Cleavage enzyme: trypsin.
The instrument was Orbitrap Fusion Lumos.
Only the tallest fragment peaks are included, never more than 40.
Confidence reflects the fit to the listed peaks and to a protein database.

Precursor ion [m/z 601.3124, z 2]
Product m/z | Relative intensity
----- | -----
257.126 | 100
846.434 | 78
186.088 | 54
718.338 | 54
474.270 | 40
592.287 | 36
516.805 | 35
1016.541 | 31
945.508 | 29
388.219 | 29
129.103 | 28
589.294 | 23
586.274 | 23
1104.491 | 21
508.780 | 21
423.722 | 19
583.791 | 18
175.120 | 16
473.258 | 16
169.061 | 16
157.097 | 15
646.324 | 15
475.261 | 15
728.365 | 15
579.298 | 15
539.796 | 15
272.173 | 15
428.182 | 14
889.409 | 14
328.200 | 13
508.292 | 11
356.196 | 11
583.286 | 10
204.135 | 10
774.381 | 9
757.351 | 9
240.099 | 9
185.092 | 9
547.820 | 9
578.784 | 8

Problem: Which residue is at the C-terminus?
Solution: Arginine, symbol R.

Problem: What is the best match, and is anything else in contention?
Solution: GQAVKEDTTPR (confidence 0.99)

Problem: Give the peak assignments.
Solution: y1 (175.120) | y2 (272.173) | y4 (474.270) | y5 (589.294) | y6 (718.338) | y7 (846.434) | y7(2+) (423.722) | y8 (945.508) | y8(2+) (473.258) | y9 (1016.541) | y9(2+) (508.780) | b2 (186.088) | b3 (257.126) | b4 (356.196) | b7 (728.365) | b2-17 (169.061) | b3-17 (240.099) | a4 (328.200)

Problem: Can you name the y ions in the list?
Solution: y1, y2, y4, y5, y6, y7, y8 and y9.

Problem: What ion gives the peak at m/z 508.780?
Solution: The peak at m/z 508.780 is y9(2+): the last 9 residues (AVKEDTTPR), charge 2+.